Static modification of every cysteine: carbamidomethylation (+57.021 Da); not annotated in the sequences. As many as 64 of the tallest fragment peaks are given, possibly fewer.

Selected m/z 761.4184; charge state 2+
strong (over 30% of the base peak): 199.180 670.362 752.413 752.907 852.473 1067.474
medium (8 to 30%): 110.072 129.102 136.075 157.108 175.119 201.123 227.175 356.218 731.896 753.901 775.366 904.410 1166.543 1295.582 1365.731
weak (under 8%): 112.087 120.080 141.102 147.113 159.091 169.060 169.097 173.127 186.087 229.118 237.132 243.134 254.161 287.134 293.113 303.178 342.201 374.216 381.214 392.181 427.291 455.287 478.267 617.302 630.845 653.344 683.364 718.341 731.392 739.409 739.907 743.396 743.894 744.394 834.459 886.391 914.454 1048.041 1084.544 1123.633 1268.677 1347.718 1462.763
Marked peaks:
ion	m/z
y_1 +R	175.119
y_6	670.362
y_9 +WID	1084.544
y_11 +AI	1268.677
y_12 +P	1365.731
y_12(2+)	683.364
b_2 +RP	254.161
b_7	852.473
b_10 +TGI	1123.633
b_11(2+) +H	630.845
b_12 +S	1347.718
y_1-H2O	157.108
b_2-NH3	237.132
b_7-H2O	834.459
parent-H2O(2+)	752.413
parent-NH3(2+)	752.907
PA-CO internal	141.102
PA internal	169.097
ID-CO internal	201.123
ID internal	229.118
immonium H	110.072
immonium R-NH3	112.087
immonium W	159.091
Candidates:
#1 RPAIWIDTGIHSR, 99%
Modified residues: none
Formula: C68H108N22O18
Explained intensity: 48%
Bonds covered: 7 of 12
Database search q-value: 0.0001
From protein: Carboxypeptidase A1 (CPA1, P15085)
Species: Homo sapiens
Precursor neutral mass: 1520.822 Da
Residues whose order the peaks leave open: A3-I4, W5-D7, T8-I10

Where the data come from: The digesting enzyme was trypsin.